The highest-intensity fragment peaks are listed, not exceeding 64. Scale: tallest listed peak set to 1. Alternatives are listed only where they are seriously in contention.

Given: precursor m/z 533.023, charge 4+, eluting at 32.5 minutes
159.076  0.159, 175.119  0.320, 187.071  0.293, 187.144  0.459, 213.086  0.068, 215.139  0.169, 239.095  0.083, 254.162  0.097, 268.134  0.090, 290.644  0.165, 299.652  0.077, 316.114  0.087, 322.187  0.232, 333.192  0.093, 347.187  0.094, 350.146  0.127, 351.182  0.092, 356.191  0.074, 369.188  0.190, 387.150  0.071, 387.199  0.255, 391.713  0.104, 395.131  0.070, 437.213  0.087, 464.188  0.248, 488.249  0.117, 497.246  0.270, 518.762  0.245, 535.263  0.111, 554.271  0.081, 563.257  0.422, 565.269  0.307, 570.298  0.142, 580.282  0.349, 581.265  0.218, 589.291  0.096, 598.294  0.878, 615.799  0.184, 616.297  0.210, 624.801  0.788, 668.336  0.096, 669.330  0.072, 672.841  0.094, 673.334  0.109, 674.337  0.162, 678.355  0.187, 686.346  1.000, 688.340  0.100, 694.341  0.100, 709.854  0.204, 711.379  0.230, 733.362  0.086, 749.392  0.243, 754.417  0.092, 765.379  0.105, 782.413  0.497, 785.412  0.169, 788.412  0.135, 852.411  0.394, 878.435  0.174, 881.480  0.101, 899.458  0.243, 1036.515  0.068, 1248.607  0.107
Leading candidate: RPDQTIAVPDHNVPTTPDR
Probability correct: 99%
Modifications: none
Molecular formula: C90H145N29O31
Theoretical neutral mass: 2128.0661 Da
Explained intensity: 74%
Bond coverage: 15 of 18
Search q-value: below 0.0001
Protein match: 3-isopropylmalate dehydratase large subunit (leuC, A1B513)
Location: 61-79
Taxon: Paracoccus denitrificans
Residues whose order the peaks leave open: R1-P2, P9-D10, P17-D18
Annotation: 686.346 [y6]; 598.294 [b5]; 624.801 [y11^2]; 782.413 [b7]; 187.144 [TI-28 internal]; 563.257 [PDHNV internal]; 580.282 [b5-18]; 175.119 [y1]; 497.246 [b4]; 387.199 [y3]; 464.188 [PDHN internal]; 518.762 [y9^2]; 899.458 [y8]; 711.379 [b6]; 581.265 [b5-17]; 616.297 [y11-18^2 isotope]; 709.854 [y13^2]; 369.188 [b3]; 615.799 [y11-18^2]; 785.412 [y7]; 215.139 [TI internal]; 290.644 [b5-18^2]; 674.337 [y12^2]; 570.298 [a5]; 350.146 [PDH internal]; 488.249 [y4]; 1248.607 [y11]; 765.379 [b7-17]; 391.713 [b7^2]; 881.480 [b8]; 254.162 [b2]; 668.336 [y6-18]; 589.291 [y5]; 347.187 [b6-18^2]; 672.841 [b12^2]; 754.417 [a7]; 351.182 [b3-18]; 299.652 [b5^2]; 356.191 [b6^2]; 1036.515 [y9]; 213.086 [PD internal]
Further peaks fit a co-eluting peptide: GEEAIQDFR/2 at m/z 532.75, with 187.071 [b2]; 316.114 [b3]; 322.187 [y2]; 387.150 [b4]; 437.213 [y3]; 565.269 [y4]; 678.355 [y5]; 749.392 [y6]; 878.435 [y7]

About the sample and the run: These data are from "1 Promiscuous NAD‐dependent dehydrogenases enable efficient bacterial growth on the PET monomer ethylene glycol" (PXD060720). The biological material was derived from Paracoccus denitrificans SD1. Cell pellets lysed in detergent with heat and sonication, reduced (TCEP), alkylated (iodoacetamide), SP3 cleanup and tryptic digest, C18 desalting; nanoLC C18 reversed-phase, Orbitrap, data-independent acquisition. Experimental condition: material: cells. Proteolysis was carried out with trypsin. Peptides were fragmented with HCD and the spectra were recorded on Orbitrap Exploris 480.